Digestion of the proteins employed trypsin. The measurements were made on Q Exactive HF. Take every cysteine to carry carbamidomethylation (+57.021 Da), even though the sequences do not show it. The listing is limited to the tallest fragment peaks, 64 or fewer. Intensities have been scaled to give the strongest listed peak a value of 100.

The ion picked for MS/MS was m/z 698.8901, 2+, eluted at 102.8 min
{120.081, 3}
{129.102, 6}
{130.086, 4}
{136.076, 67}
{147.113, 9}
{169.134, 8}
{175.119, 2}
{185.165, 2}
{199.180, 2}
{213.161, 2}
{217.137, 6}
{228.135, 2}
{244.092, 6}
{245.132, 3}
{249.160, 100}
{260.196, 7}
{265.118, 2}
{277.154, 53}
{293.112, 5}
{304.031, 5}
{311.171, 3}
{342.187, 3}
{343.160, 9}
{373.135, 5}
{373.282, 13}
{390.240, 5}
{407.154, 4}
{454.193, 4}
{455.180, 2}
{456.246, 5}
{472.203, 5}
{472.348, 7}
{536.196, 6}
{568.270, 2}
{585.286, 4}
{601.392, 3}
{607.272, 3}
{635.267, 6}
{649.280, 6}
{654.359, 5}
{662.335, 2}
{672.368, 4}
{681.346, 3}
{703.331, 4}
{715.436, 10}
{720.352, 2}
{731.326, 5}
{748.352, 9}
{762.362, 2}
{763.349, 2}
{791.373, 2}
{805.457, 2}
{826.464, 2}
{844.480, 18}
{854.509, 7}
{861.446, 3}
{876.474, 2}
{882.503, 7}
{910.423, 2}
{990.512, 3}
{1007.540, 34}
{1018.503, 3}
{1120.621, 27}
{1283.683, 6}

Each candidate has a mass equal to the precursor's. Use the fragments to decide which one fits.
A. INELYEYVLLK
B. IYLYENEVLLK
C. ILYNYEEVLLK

B fits best.

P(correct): 99%
Fragment annotation:
129.102,y1-H2O
130.086,y1-NH3
136.076,Imm-Y
147.113,y1
185.165,internal VL-CO
213.161,internal VL
244.092,internal EN
249.160,a2
260.196,y2
265.118,internal YE-CO
277.154,b2
293.112,internal YE
343.160,internal NEV
373.135,internal ENE
373.282,y3
390.240,b3
407.154,internal YEN
456.246,internal NEVL
472.203,internal ENEV
472.348,y4
536.196,internal YENE
601.392,y5
715.436,y6
826.464,y7-H2O
844.480,y7
990.512,y8-NH3
1007.540,y8
1120.621,y9
1283.683,y10
Likely interfering peptide: RIVESSPLPVNIESALDEK, charge 3, m/z 699.38; its peaks: y6 662.335, b6 672.368, y7 791.373, b8 882.503, y9 1018.503